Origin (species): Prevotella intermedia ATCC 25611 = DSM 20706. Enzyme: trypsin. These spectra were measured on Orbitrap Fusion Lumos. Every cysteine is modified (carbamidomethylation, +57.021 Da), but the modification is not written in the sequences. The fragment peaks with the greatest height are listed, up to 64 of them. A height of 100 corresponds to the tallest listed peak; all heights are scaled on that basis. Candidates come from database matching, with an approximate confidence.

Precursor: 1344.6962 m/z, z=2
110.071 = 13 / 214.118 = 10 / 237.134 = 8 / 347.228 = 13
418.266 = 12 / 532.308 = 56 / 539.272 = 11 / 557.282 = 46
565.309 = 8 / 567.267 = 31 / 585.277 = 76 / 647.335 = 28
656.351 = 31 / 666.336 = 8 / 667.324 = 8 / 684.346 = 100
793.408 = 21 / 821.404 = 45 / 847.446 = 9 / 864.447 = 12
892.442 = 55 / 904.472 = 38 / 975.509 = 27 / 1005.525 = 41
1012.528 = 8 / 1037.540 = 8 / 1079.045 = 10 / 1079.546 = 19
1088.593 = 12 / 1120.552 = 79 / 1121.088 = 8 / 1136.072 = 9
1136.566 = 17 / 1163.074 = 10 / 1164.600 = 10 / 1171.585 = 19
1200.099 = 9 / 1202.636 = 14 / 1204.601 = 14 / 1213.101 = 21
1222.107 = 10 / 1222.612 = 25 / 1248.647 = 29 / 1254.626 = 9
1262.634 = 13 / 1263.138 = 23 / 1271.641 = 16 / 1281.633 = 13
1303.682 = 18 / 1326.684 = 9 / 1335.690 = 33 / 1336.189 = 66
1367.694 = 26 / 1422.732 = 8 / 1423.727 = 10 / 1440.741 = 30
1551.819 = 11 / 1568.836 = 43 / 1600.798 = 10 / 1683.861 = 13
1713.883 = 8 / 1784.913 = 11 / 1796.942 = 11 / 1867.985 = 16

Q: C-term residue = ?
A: K, that is, lysine.

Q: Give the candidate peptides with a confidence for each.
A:
- VNFSHVHAIDKHTNLAGSIDNATVK (high, 99%)

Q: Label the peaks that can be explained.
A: H immonium 110.071 | b2 214.118 | int(HV) 237.134 | y3 347.228 | y4 418.266 | y5 532.308 | a5 557.282 | b5-H2O 567.267 | b5 585.277 | y6 647.335 | a6 656.351 | b6-H2O 666.336 | b6-NH3 667.324 | b6 684.346 | a7 793.408 | b7 821.404 | y8 847.446 | a8 864.447 | b8 892.442 | y9 904.472 | y10 975.509 | b9 1005.525 | b19-H2O^2 1012.528 | b20^2 1079.045 | b20^2 isotope 1079.546 | y11 1088.593 | b10 1120.552 | y21^2 1121.088 | b21^2 1136.072 | b21^2 isotope 1136.566 | b22-NH3^2 1163.074 | y22^2 1164.600 | b22^2 1171.585 | y12 1202.636 | b23-H2O^2 1213.101 | b23^2 1222.107 | b23^2 isotope 1222.612 | b11 1248.647 | b24-H2O^2 1262.634 | b24-NH3^2 1263.138 | b24^2 1271.641 | y13 1303.682 | precursor-H2O^2 1335.690 | precursor-NH3^2 1336.189 | b12-H2O 1367.694 | y14-H2O 1422.732 | y14-NH3 1423.727 | y14 1440.741 | y15-NH3 1551.819 | y15 1568.836 | b14 1600.798 | y16 1683.861 | b15 1713.883 | b16 1784.913 | y17 1796.942 | y18 1867.985

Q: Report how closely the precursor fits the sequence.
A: The mass error is 0.0 ppm, as the calculated m/z is 1344.6963.

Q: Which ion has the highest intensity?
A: At m/z 684.346: b6, corresponding to the first 6 residues (VNFSHV), charge 1+.

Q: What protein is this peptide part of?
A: TonB-dependent receptor (CTM58_08615, A0A2M8TW07), residues 363 to 387; number of other genes with the same peptide: 12.

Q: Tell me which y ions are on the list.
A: y3, y4, y5, y6, y8, y9, y10, y11, y12, y13, y14, y15, y16, y17, y18, y21 and y22.